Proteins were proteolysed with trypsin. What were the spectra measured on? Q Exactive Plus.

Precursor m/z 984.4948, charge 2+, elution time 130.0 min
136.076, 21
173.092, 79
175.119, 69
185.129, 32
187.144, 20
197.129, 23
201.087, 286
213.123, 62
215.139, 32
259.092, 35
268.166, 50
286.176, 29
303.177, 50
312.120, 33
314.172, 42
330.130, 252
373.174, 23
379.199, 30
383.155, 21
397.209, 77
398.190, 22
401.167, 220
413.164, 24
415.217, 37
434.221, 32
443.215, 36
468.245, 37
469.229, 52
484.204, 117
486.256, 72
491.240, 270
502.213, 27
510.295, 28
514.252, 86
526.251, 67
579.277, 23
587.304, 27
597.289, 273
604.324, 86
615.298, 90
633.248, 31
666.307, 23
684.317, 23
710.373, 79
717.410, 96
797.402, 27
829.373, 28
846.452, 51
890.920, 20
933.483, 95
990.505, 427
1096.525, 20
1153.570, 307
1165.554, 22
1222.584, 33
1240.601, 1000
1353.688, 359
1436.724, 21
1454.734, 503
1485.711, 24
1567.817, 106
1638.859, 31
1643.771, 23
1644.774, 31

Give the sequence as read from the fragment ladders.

The 2+ precursor at m/z 984.4948 corresponds to a neutral mass of 1966.975 Da.

y ladder (C-terminus first), start = water + proton (19.018):
y1 175.119: +156.101 = R
y2 303.177: +128.058 = Q
y3 434.221: +131.044 = M
y4 491.240: +57.019 = G
y5 604.324: +113.084 = L/I
y6 717.410: +113.086 = L/I
y7 846.452: +129.042 = E
y8 933.483: +87.031 = S
y9 990.505: +57.022 = G
y10 1153.570: +163.065 = Y
y11 1240.601: +87.031 = S
y12 1353.688: +113.087 = L/I
y13 1454.734: +101.046 = T
y14 1567.817: +113.083 = L/I
y15 1638.859: +71.042 = A
Remainder from the last y ion to MH+: 329.12 = a gap (residues unknown)

Series: b; read from: N-terminus; start: a proton (1.007):
b2 201.087: +200.080 = a gap consistent with A + E, or C + P
b3 330.130: +129.043 = E
b4 401.167: +71.037 = A
b5 514.252: +113.085 = L/I
b6 615.298: +101.046 = T

These singly charged ions give only part of the sequence: [gap 200.080]EALTLSYGSELLGMQR. Each L may be isoleucine.

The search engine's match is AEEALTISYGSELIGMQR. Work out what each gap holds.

200.080: AE, 200.080 by calculation
Peptide mass: 1966.967 Da (calculated).

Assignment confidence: almost certain, 99%
Peak labels: y1 at 175.119, y2 at 303.177, y3 at 434.221, y4 at 491.240, y5 at 604.324, y6 at 717.410, y7 at 846.452, y8 at 933.483, y9 at 990.505, y10 at 1153.570, y11 at 1240.601, y12 at 1353.688, y13 at 1454.734, y14 at 1567.817, y15 at 1638.859, b2 at 201.087, b3 at 330.130, b4 at 401.167, b5 at 514.252, b6 at 615.298, y11-H2O at 1222.584, y13-H2O at 1436.724, b3-H2O at 312.120, b4-H2O at 383.155, b6-H2O at 597.289, b7-H2O at 710.373, b8-H2O at 797.402, a2 at 173.092, a4 at 373.174, a5 at 486.256, a6 at 587.304, internal-AL at 185.129, internal-LT-CO at 187.144, internal-LT-H2O at 197.129, internal-LT at 215.139, internal-EE at 259.092, internal-ALT-H2O at 268.166, internal-ALT at 286.176, internal-EAL at 314.172, internal-EALT at 415.217, internal-EEAL at 443.215, immonium Y at 136.076